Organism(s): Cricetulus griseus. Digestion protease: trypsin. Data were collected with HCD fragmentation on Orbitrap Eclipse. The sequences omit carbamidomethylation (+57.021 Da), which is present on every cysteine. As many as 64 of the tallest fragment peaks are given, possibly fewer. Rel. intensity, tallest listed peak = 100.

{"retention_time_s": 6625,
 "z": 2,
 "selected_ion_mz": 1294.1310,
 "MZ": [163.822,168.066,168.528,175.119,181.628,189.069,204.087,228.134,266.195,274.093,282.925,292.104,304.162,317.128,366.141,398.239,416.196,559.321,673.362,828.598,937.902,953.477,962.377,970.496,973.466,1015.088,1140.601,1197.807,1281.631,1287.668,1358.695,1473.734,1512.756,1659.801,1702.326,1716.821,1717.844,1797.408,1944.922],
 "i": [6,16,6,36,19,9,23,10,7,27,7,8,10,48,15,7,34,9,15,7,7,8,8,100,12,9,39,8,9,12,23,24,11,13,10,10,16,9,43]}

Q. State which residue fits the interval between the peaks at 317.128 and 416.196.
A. Difference 99.068, in line with valine (V) (residue mass 99.068).

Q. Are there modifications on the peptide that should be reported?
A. No.

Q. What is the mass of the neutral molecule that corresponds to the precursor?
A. 2586.247 Da, the result of (m/z minus 1.00728) times 2.

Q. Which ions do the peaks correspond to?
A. 175.119 is y1, 304.162 is y2, 559.321 is y5, 673.362 is y6, 970.496 is y9, 1140.601 is y11, 1287.668 is y12, 1358.695 is y13, 1473.734 is y14, 1659.801 is y15, 1716.821 is y16, 1944.922 is y18, 189.069 is b2, 317.128 is b3, 416.196 is b4, 953.477 is y9-17, 228.134 is internal QV

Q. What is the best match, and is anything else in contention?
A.
1. GMQVINPMGWDAFGLPAENAAIER (confidence 99%)